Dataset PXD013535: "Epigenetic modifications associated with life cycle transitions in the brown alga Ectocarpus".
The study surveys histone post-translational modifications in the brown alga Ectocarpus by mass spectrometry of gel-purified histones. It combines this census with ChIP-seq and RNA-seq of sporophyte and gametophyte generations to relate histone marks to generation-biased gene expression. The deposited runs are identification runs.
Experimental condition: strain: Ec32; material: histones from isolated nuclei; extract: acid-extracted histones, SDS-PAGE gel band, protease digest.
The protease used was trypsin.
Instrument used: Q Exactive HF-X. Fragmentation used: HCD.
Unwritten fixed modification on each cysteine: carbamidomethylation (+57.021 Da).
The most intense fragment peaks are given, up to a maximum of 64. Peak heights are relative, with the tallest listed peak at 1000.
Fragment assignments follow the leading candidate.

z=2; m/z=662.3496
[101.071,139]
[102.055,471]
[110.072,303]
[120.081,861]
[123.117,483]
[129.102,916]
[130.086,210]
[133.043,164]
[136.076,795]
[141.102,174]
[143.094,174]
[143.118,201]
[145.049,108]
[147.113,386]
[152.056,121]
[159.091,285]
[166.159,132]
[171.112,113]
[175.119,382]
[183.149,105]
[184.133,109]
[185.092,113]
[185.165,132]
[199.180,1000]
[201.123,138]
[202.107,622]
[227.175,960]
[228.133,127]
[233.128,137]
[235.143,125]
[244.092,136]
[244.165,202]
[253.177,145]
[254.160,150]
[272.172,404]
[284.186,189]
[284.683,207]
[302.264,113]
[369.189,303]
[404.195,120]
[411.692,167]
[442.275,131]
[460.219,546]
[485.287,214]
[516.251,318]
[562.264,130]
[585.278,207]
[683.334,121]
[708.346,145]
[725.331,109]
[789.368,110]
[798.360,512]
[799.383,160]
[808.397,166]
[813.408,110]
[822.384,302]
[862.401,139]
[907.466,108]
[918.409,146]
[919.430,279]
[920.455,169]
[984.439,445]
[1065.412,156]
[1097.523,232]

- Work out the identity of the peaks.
  199.18 is a2, 227.18 is b2, 129.10 is y1-H2O, 136.08 is immonium Y, 798.36 is y7, 984.44 is y8, 147.11 is y1, 159.09 is immonium W, 1097.52 is y9, 130.09 is y1-NH3, 683.33 is y6

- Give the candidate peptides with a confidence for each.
  1. LIIWN[Deamidated]GYTTNK 0.98

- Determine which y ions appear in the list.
  y1, y6, y7, y8 and y9.

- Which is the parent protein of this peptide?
  Uncharacterized protein (Esi_0047_0112, D7G2C0), residues 84 to 94.